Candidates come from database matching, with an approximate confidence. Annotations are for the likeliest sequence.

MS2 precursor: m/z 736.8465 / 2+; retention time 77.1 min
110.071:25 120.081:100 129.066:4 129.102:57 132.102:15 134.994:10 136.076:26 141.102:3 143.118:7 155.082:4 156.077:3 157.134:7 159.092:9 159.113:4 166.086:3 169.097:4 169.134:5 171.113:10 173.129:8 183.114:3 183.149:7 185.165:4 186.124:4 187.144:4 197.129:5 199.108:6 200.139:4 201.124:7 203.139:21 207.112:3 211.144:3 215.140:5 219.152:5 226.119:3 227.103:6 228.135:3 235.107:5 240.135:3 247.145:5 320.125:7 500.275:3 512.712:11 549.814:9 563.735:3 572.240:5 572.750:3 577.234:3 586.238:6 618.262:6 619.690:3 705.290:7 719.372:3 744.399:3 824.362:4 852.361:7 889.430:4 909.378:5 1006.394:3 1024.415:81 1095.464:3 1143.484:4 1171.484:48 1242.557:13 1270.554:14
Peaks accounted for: 132.102 -> y1 +L | 203.139 -> y2 +A | 129.066 -> b2 +GA | 618.262 -> b6 | 705.290 -> b7 +S | 852.361 -> b8 +F | 909.378 -> b9 +G | 1024.415 -> b10 +D | 512.712 -> b10²⁺ | 1171.484 -> b11 +F | 586.238 -> b11²⁺ | 1270.554 -> b12 +V | 1006.394 -> b10-H2O | 577.234 -> b11-H2O²⁺ | 1143.484 -> a11 | 1242.557 -> a12 | 143.118 -> int VA-CO | 171.113 -> int VA | 207.112 -> int SF-CO | 235.107 -> int SF | 247.145 -> int FV | 320.125 -> int FGD | 120.081 -> Imm-F
Proposed sequence: GADRMSSFGDFVAL
Match probability: 0.99
Also possible: -
Modified residues: none | Precursor mass error: +1.3 ppm | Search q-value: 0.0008 | Source protein: Bifunctional purine biosynthesis protein ATIC (ATIC, P31939) | Residues: 308-321 | Taxon: Homo sapiens | Measured neutral mass: 1471.678 Da | Residues the ladder does not order: G1-A2, D3-S6

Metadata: The study's record names Escherichia coli and Homo sapiens. Conditions of this sample: strain: A549; material: cells. Digestion protocol: none (no protease). Fragmentation by HCD; spectra measured on Orbitrap Exploris 480.